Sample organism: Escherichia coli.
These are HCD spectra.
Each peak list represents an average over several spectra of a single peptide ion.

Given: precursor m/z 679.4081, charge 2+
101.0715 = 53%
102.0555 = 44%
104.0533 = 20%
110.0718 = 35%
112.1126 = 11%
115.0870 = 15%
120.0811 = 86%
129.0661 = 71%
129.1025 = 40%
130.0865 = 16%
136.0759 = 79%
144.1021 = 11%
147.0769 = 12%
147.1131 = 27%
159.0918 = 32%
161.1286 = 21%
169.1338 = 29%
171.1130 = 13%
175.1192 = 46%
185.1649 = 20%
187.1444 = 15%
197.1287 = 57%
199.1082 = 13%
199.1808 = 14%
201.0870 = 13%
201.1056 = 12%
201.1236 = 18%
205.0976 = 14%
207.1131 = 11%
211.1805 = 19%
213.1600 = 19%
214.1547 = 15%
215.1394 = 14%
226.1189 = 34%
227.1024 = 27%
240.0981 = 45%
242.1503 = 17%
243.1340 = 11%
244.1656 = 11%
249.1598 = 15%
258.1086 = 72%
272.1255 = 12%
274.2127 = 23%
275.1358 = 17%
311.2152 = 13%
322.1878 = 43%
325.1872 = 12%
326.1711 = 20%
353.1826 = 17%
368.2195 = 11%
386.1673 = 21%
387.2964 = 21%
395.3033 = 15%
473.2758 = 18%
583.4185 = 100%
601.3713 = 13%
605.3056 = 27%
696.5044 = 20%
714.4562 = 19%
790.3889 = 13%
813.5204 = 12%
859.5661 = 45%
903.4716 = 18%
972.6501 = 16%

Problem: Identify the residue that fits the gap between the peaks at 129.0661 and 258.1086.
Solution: The two peaks differ by 129.0425; this matches glutamate (E), residue mass 129.0426.

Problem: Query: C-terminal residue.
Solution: It is lysine (K).

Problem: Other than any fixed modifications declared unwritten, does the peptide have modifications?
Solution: Yes. What should be reported: methylation on K12.

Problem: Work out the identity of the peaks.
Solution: 161.1286 y1 +K(me), 274.2127 y2 +I, 387.2964 y3 +L, 583.4185 y5 +PV, 696.5044 y6 +I, 859.5661 y7 +Y, 972.6501 y8 +I, 129.0661 b2 +GA, 258.1086 b3 +E, 386.1673 b4 +Q, 144.1021 y1-NH3, 240.0981 b3-H2O, 101.0715 a2, 473.2758 YIPV internal, 102.0555 immonium E, 136.0759 immonium Y

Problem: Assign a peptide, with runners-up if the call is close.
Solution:
#1 GAEQIYIPVLIK(me) - 0.99

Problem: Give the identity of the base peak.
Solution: The identity of the m/z 583.4185 peak is y5: the last 5 residues (PVLIK), charge 1+.

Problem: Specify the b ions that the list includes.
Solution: b2, b3 and b4.

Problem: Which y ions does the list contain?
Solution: y1, y2, y3, y5, y6, y7 and y8.

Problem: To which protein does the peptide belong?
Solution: Tryptophanase (tnaA, P0A853), residues 104 to 115.